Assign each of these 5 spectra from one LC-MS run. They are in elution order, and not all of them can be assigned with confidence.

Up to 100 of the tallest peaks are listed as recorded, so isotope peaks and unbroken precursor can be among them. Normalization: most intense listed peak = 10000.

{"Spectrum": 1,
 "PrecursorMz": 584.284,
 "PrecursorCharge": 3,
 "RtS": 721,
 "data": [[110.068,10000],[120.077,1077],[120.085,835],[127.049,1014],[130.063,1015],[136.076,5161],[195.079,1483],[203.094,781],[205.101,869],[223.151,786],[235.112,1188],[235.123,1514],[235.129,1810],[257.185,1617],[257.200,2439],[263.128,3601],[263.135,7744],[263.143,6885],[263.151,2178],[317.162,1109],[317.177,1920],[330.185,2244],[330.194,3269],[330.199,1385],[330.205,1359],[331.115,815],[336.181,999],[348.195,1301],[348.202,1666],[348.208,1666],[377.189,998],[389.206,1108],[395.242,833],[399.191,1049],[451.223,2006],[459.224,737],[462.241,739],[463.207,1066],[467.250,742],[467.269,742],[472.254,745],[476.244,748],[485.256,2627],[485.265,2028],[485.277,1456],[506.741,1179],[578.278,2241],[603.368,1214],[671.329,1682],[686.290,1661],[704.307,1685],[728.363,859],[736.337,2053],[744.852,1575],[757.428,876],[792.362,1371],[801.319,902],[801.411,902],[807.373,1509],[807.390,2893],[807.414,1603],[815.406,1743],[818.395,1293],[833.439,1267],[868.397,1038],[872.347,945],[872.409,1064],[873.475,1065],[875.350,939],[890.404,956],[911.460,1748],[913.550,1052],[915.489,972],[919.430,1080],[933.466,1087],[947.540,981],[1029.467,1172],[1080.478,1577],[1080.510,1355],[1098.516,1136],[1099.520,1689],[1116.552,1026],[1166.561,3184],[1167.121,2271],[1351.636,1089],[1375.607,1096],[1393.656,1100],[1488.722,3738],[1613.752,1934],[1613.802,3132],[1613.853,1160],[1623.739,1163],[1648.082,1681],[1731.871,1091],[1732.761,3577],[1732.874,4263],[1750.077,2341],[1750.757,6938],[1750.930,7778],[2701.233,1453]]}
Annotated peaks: 263.143 y(2) +PF | 377.189 y(3) +N | 1080.510 y(10) | 1613.752 y(14) | 807.390 y(14)++ | 235.123 b(2) +HP | 348.202 b(3) +I | 485.265 b(4) +H | 671.329 b(5) +W | 336.181 b(5)++ | 728.363 b(6) +G | 815.406 b(7) +S | 1488.722 b(13) | 744.852 b(13)++ | 704.307 y(6)-NH3 | 919.430 y(8)-NH3 | 330.194 b(3)-H2O | 467.250 b(4)-H2O | 399.191 b(7)-H2O++ | 911.460 b(8)-H2O | 506.741 b(9)-H2O++ | 1099.520 b(10)-H2O | 736.337 b(13)-NH3++ | 110.068 a(1) | 578.278 precursor-H2O+++ | 348.208 int PIH | 459.224 int SKEN
Best candidate: HPIHWGSNTSKENPF
Match confidence: secure, 99%
Lower-ranked matches: none
PTMs: none
Chemical formula: C79H111N23O23
Matched intensity: 32%
From protein: Cytokine receptor common subunit gamma (IL2RG, P31785)

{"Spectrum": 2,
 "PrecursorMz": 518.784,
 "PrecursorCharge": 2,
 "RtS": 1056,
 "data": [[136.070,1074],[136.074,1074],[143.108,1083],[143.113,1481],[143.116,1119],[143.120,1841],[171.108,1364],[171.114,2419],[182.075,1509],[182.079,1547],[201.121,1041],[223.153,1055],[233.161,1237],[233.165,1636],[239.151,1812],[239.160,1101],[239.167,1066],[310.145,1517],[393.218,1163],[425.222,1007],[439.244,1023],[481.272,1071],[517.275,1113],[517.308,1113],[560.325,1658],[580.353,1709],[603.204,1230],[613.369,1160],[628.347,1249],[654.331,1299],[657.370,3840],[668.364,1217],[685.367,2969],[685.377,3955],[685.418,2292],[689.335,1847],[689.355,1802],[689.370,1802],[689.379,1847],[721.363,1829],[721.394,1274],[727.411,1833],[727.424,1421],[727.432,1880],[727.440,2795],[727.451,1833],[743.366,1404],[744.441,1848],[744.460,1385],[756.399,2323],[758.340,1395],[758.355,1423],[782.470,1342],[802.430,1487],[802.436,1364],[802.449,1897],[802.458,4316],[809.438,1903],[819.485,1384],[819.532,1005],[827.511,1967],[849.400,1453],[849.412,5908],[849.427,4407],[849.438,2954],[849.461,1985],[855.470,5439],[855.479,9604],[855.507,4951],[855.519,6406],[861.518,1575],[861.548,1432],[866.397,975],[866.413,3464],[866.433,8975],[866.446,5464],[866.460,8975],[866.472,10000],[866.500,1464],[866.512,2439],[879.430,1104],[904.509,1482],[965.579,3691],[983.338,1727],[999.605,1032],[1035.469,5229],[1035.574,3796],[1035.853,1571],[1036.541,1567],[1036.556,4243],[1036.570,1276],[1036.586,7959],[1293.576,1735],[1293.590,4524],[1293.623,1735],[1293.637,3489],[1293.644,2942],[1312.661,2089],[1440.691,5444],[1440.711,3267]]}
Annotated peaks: 182.079 y(1) +Y | 310.145 y(2) +Q | 809.438 y(6) | 866.446 y(7) +G | 171.114 b(2) +AV | 481.272 b(5) +GPR | 580.353 b(6) +V | 727.424 b(7) +F | 855.479 b(8) +Q | 849.427 y(7)-NH3 | 425.222 y(7)-NH3++ | 143.116 a(2) | 1036.556 precursor | 136.074 imm. Y
Best candidate: AVGPRVFQY
Match confidence: probable, 85%
Lower-ranked matches: anything else, outside chance, 15%
PTMs: none
Chemical formula: C49H73N13O12
Matched intensity: 16%
From protein: Chitobiosyldiphosphodolichol beta-mannosyltransferase (ALG1, Q9BT22)

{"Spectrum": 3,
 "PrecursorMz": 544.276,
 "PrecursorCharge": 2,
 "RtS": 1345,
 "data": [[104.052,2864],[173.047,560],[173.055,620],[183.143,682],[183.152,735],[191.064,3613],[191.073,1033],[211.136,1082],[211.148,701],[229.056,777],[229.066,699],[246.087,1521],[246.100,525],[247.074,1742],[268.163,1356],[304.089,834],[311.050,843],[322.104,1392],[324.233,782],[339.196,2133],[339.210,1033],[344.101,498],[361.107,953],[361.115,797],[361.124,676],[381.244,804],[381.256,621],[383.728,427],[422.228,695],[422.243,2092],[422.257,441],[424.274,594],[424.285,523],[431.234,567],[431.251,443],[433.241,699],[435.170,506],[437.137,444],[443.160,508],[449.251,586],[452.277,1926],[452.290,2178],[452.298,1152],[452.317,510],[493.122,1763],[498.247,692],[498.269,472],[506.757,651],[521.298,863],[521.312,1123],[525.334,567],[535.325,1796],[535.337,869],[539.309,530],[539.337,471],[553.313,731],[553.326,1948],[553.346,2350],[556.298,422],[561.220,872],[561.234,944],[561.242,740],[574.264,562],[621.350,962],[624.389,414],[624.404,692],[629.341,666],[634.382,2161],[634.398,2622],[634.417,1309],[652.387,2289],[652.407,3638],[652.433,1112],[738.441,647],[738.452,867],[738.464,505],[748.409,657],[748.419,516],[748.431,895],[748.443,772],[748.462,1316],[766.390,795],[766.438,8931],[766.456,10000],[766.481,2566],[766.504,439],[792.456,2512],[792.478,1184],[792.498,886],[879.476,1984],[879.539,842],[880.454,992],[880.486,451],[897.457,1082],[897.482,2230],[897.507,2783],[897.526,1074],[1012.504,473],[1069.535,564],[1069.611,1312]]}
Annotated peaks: 191.064 y(2) +DG | 322.104 y(3) +M | 211.148 b(2) +LP | 324.233 b(3) +I | 381.244 b(4) +G | 452.290 b(5) +A | 553.326 b(6) +T | 652.407 b(7) +V | 766.438 b(8) +N | 897.482 b(9) +M | 1012.504 b(10) +D | 173.055 y(2)-H2O | 304.089 y(3)-H2O | 535.325 b(6)-H2O | 634.398 b(7)-H2O | 748.431 b(8)-H2O | 879.476 b(9)-H2O | 880.454 b(9)-NH3 | 183.152 a(2) | 424.285 a(5) | 525.334 a(6) | 624.404 a(7) | 738.441 a(8) | 268.163 int PIG | 339.196 int PIGA | 361.115 int NMD | 539.309 int PIGATV | 104.052 imm. M | 880.486 b(9)-H2O M+1
Best candidate: LPIGATVNMDG
Match confidence: probable, 95%
Lower-ranked matches: none
PTMs: none
Chemical formula: C46H78N12O16S
Matched intensity: 38%

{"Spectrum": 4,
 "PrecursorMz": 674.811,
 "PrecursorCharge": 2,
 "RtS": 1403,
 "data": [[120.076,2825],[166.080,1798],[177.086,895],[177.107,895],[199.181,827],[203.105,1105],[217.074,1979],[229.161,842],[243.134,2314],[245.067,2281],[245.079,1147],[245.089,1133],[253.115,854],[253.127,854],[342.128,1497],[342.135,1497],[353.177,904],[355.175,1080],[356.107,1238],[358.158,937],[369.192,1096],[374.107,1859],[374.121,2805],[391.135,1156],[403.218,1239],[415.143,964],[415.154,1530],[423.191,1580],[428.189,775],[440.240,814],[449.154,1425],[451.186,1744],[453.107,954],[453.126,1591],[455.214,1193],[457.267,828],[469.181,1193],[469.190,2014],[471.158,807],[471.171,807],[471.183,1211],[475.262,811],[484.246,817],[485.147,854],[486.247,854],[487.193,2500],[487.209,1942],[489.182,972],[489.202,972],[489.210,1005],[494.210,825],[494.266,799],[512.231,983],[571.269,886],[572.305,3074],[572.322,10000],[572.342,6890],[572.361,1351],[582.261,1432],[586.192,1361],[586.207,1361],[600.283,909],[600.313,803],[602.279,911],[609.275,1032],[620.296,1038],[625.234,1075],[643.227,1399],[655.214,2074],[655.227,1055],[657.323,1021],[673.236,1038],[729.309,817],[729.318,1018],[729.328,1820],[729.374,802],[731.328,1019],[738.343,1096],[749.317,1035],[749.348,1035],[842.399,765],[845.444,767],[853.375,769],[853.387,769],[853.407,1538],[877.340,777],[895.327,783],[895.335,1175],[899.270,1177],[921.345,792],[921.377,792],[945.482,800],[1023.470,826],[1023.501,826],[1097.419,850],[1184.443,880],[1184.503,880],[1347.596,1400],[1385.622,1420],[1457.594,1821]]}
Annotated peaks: 177.086 y(2) +TG | 620.296 y(6) | 749.317 y(7) +E | 245.079 b(2) +ED | 374.121 b(3) +E | 487.209 b(4) +L | 600.283 b(5) +I | 729.328 b(6) +E | 842.399 b(7) +I | 489.202 y(5)-H2O | 602.279 y(6)-H2O | 731.328 y(7)-H2O | 356.107 b(3)-H2O | 469.190 b(4)-H2O | 582.261 b(5)-H2O | 217.074 a(2)
Best candidate: EDELIEIQSDTG
Match confidence: secure, 99%
Lower-ranked matches: none
PTMs: none
Chemical formula: C55H89N13O26
Matched intensity: 16%
From protein: Synaptic vesicle glycoprotein 2A (SV2A, Q7L0J3)

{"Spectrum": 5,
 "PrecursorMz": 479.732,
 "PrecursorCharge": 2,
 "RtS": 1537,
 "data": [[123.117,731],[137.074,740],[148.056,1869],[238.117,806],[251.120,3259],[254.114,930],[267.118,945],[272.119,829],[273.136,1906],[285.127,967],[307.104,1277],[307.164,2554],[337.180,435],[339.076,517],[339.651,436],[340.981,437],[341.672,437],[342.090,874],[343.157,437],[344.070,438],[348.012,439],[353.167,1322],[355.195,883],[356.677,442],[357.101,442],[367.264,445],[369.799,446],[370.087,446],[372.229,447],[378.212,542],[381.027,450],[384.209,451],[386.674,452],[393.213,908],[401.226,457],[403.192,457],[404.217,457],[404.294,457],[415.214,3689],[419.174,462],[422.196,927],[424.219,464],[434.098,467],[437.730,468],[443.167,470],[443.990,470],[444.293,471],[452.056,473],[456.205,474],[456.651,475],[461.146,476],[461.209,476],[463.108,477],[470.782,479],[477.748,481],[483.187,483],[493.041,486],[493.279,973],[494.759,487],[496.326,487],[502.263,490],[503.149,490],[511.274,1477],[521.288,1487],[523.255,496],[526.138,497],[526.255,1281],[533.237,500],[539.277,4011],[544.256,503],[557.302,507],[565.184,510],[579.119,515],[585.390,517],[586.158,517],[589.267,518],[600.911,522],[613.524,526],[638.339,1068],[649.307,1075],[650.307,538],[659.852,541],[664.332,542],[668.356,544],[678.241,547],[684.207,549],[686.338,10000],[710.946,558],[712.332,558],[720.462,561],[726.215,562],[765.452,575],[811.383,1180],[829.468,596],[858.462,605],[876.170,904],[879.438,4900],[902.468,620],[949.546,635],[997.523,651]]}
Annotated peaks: 148.056 y(1) +E | 415.214 y(4) +PAV | 502.263 y(5) +S | 589.267 y(6) +S | 686.338 y(7) +P | 273.136 b(2) +[Acetyl]-MV | 544.256 b(5) +PSS | 712.332 b(7) +PA | 811.383 b(8) +V | 254.114 int PSS-H2O | 272.119 int PSS | 343.157 int SSPA | 355.195 int SPAV | 539.277 int PSSPAV
Best candidate: [Acetyl]-MVPSSPAVE
Match confidence: favoured, 75%
Lower-ranked matches: anything else, outside chance, 25%

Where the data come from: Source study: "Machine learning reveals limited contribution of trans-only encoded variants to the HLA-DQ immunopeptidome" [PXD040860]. The sample was sourced from Homo sapiens. Sample conditions: run type: fraction series; strain: IHW09031; material: HLA-homozygous B lymphoblastoid cells; medium: RPMI with 15% fetal bovine serum and sodium pyruvate; extract: HLA-DQ-bound peptides (SPVL3 antibody affinity eluate); fraction: RP-HPLC fraction 20. The peptides were analyzed without enzymatic digestion. Acquisition instrument: TripleTOF 5600.